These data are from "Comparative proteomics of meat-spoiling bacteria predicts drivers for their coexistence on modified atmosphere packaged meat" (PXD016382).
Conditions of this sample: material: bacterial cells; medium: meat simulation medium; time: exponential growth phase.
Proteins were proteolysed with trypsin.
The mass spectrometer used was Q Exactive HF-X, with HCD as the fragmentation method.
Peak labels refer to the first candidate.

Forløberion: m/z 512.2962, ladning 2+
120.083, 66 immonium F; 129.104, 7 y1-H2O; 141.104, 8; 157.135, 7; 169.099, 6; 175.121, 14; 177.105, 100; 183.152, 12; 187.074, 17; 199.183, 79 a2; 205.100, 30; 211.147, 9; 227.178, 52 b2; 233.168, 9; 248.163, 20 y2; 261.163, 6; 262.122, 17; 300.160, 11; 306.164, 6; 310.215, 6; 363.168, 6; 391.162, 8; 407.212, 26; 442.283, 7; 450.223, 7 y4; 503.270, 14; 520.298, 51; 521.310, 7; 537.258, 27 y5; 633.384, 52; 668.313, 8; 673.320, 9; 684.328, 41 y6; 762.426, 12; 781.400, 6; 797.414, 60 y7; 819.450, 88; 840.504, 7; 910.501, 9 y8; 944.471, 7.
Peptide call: LLLFSSDTK (99%)
Elemental formula: C47H78N10O15; Theoretical neutral mass: 1022.5648 Da; Explained intensity: 39%; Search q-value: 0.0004; Source protein: DNA polymerase III subunit delta (holA, A0AAW9JTY9); Protein's organism: Carnobacterium maltaromaticum; Precursor neutral mass: 1022.578 Da; Stretches of unproven order: S6-D7, T8-K9
Likely also present: GFGEIITMR [z=2] - y1 175.121; b2 205.100; b3 262.122; y2 306.164; y3 407.212; y4 520.298; y5 633.384; y6 762.426; y7 819.450